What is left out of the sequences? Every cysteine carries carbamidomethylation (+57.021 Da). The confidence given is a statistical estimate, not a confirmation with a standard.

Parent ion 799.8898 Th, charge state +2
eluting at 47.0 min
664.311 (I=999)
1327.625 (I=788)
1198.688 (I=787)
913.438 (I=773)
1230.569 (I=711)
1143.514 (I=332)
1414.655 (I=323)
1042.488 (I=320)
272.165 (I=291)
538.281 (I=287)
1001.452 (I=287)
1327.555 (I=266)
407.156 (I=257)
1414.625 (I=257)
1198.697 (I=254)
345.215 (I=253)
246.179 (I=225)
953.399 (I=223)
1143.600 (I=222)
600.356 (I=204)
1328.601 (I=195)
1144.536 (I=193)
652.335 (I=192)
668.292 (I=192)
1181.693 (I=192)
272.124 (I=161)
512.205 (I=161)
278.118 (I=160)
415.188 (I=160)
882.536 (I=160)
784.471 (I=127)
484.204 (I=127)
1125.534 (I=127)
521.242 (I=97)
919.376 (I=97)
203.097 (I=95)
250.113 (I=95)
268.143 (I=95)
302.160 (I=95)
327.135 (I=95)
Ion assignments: y2 +VK at 246.179, y4 +YE at 538.281, y5 +N at 652.335, y7 +NF at 913.438, y8 +E at 1042.488, y9 +T at 1143.514, y10 +S at 1230.569, y11 +P at 1327.625, y11^2 at 664.311, y12 +S at 1414.655, b3 +AIS at 272.165, y9-H2O at 1125.534, int. SPS at 272.124, int. NYE at 407.156
Suggested sequence: AISPSTENFNYEVK - 99%
Modified residues: none
Precursor error: +1.7 ppm
Intensity explained: 53%
Observed mass: 1597.765 Da
Order taken from the database: A1-I2, N8-F9, Y11-E12, V13-K14

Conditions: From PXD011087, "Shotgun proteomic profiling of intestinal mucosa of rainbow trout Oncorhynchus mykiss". organism=Oncorhynchus mykiss. Sample conditions: material: posterior intestinal mucosa; treatment: Yersinia ruckeri biotype 2 (A7959-11) bath exposure; time: 3 days post exposure; extract: FASP tryptic digest. Peptides were generated by digestion with trypsin. Data were collected on TripleTOF 5600.